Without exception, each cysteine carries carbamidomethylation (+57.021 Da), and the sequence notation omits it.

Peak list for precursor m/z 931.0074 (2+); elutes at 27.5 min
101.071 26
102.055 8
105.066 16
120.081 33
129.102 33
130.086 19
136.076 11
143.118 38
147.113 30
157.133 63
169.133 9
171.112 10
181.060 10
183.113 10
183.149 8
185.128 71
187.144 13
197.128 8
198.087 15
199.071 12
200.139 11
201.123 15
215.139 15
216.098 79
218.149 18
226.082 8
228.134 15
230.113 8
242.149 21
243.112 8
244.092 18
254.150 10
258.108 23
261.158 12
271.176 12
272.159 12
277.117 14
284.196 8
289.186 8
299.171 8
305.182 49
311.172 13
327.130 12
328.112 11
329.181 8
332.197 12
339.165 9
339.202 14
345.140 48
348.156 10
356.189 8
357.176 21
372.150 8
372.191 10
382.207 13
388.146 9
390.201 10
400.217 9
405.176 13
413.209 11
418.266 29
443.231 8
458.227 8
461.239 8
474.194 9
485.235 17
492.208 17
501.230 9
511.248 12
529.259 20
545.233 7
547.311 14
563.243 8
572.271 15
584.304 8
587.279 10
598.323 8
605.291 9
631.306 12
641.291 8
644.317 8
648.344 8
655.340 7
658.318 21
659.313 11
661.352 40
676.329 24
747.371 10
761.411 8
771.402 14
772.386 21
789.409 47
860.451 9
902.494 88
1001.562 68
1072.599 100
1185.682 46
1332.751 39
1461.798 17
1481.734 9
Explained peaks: y1 +K at 147.11, y2 +A at 218.15, y3 +S at 305.18, y4 +L at 418.27, y5 +E at 547.31, y6 +N at 661.35, y8 +LQ at 902.49, y9 +V at 1001.56, y11 +LA at 1185.68, y12 +F at 1332.75, y13 +E at 1461.80, b2 +AL at 185.13, b3 +S at 272.16, b4 +Q at 400.22, b5 +E at 529.26, b6 +F at 676.33, b7 +L at 789.41, b8 +A at 860.45, b10 +VL at 1072.60, y1-H2O at 129.10, y1-NH3 at 130.09, y2-H2O at 200.14, y2-NH3 at 201.12, b3-H2O at 254.15, b4-H2O at 382.21, b5-H2O at 511.25, b6-H2O at 658.32, b7-H2O at 771.40, b7-NH3 at 772.39, a2 at 157.13, internal AV-CO at 143.12, internal AV at 171.11, internal SQ-H2O at 198.09, internal SQ at 216.10, internal NE-H2O at 226.08, internal QE-CO at 230.11, internal LQ at 242.15, internal NE at 244.09, internal QE at 258.11, internal FL at 261.16, internal EF at 277.12, internal LAV at 284.20, internal LSQ-H2O at 311.17, internal SQE-H2O at 327.13, internal LSQ at 329.18, internal FLA at 332.20, internal NEL-H2O at 339.17, internal SQE at 345.14, internal NEL at 357.18, internal QNE at 372.15, internal EFL-H2O at 372.19, internal EFL at 390.20, internal QEF at 405.18, internal LSQE at 458.23, internal EFLA at 461.24, internal LQNE at 485.24, internal SQEF at 492.21, imm(Q) at 101.07, imm(E) at 102.06, imm(F) at 120.08
Best candidate: ALSQEFLAVLQNELSAK
Conf.: secure, 99%
Formula: C83H137N21O27; Calculated mass: 1859.9993 Da; Intensity explained: 79%; Backbone bonds with an ion: 15 of 16; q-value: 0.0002; Residues the ladder does not order: A1-L2

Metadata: The digesting enzyme was trypsin. The mass spectrometer used was Q Exactive HF, with HCD as the fragmentation method.